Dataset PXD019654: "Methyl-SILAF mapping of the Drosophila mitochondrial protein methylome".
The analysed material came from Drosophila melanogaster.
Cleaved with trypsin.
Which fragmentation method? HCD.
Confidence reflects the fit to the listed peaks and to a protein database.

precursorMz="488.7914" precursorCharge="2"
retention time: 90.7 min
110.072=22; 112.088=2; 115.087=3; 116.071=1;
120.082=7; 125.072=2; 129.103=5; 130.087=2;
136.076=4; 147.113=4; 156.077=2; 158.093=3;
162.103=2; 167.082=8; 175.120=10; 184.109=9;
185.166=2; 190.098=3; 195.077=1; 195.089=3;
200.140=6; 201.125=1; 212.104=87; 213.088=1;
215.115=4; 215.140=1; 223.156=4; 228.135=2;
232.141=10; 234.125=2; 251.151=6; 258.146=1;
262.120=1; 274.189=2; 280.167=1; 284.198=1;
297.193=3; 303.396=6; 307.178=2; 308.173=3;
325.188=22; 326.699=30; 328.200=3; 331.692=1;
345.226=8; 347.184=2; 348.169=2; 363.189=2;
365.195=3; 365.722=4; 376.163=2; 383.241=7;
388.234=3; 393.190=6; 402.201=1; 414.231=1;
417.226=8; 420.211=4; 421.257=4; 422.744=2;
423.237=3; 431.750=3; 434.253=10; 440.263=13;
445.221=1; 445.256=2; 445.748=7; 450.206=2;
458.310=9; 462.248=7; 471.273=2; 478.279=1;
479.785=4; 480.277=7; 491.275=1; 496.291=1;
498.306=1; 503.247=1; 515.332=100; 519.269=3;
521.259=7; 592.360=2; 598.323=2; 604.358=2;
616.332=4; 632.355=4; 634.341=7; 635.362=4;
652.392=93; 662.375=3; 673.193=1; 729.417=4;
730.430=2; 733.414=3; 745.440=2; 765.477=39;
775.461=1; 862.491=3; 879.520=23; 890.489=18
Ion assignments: 515.332 -> y5; 652.392 -> y6; 212.104 -> b2; 765.477 -> y7; 326.699 -> y6^2+; 879.520 -> y8; 325.188 -> b3; 110.072 -> H immonium; 440.263 -> y8^2+; 434.253 -> a4; 175.120 -> y1; 232.141 -> y2; 184.109 -> a2; 458.310 -> y4; 345.226 -> y3; 462.248 -> b4; 383.241 -> y7^2+; 480.277 -> precursor-NH3^2+; 200.140 -> internal NL-CO; 251.151 -> internal LH; 223.156 -> internal LH-CO; 632.355 -> b6; 635.362 -> y6-NH3; 479.785 -> precursor-H2O^2+; 421.257 -> internal LHGL; 215.115 -> y2-NH3; 308.173 -> internal LHG; 195.089 -> internal HG; 297.193 -> a3; 862.491 -> y8-NH3; 158.093 -> y1-NH3; 365.195 -> internal NLH; 519.269 -> b5; 328.200 -> y3-NH3; 431.750 -> y8-NH3^2+; 228.135 -> internal NL; 307.178 -> b3-H2O; 604.358 -> a6; 745.440 -> b7; 112.088 -> R-NH3 immonium; 445.221 -> b4-NH3; 195.077 -> b2-NH3; 498.306 -> y5-NH3; 284.198 -> internal GLI; 491.275 -> a5
Proposed peptides:
1. PNLHGLIGR, very high
Bonds covered: 8 of 8; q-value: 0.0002; Taxon: Drosophila melanogaster; Order not fixed by the main ion series: none